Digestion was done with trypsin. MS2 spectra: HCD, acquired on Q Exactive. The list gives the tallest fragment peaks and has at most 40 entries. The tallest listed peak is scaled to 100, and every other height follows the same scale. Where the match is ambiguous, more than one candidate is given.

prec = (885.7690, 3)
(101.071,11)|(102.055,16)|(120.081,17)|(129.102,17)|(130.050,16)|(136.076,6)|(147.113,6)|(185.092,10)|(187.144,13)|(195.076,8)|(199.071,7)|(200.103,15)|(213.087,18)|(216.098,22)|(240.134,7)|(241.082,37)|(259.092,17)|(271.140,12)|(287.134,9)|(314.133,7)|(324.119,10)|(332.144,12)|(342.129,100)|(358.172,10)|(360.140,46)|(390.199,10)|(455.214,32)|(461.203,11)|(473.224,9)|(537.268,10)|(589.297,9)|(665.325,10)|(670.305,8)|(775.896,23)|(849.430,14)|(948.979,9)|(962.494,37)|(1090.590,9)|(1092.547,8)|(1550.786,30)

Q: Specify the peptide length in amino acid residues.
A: The peptide is 23 residues long.

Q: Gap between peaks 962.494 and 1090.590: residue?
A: The residue matching the gap of 128.096 is lysine (K), residue mass 128.095.

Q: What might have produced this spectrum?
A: [+42.0106]-SETINTAAQFPSFEKPTVQFNEK 0.99

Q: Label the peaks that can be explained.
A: 342.129 is b3-H2O+; 360.140 is b3+; 962.494 is y8+; 241.082 is b2-H2O+; 455.214 is b4-H2O+; 1550.786 is y13+; 775.896 is y13++; 216.098 is int. NT; 120.081 is Imm-F; 259.092 is b2+; 129.102 is y1-H2O+; 102.055 is a1+; 130.050 is b1+; 200.103 is int. AQ; 849.430 is y14++; 271.140 is int. AAQ; 332.144 is a3+; 101.071 is Imm-Q; 461.203 is int. PSFE; 537.268 is y4+; 665.325 is y5+; 185.092 is int. PS; 358.172 is int. NTAA; 390.199 is y3+; 1090.590 is y9+; 589.297 is int. PSFEK; 287.134 is int. NTA; 948.979 is y16++; 473.224 is b4+; 670.305 is b6-H2O+; 147.113 is y1+

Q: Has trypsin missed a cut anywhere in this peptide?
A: None present.

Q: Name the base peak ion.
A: The signal at m/z 342.129 is annotated b3-H2O+: the first 3 residues (SET), charge 1+ after loss of water.

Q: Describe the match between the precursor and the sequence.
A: The m/z should be 885.7694 in theory, so the error is -0.5 ppm.